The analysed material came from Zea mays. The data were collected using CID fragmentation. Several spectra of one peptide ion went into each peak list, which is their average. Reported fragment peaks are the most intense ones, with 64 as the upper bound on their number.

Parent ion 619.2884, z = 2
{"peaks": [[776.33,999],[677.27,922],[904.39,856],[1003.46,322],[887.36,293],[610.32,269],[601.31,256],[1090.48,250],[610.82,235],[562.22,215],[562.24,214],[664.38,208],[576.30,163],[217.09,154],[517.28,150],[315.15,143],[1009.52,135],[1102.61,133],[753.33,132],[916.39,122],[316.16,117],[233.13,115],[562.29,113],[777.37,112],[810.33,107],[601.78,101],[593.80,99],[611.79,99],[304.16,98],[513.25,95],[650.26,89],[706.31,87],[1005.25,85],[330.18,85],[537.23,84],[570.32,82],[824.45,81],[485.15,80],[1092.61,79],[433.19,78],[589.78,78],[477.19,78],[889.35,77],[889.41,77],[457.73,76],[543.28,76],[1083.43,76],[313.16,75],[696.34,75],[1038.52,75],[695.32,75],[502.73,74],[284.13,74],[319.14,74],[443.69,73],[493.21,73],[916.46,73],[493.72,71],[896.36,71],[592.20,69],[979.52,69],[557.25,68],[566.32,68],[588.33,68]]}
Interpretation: FSVQVDEEER, 99%
Elemental formula: C52H80N14O21
Matched intensity: 48%
Backbone bonds with an ion: 8 of 9
Assigned peaks:
217.09  b2-H2O
304.16  y2
316.16  b3-H2O
433.19  y3
443.69  y7-H2O++
493.72  y8-NH3++
537.23  y9-NH3++
543.28  b5-H2O
562.24  y4
677.27  y5
776.33  y6
887.36  y7-NH3
904.39  y7
916.39  b8-H2O
1003.46  y8
1090.48  y9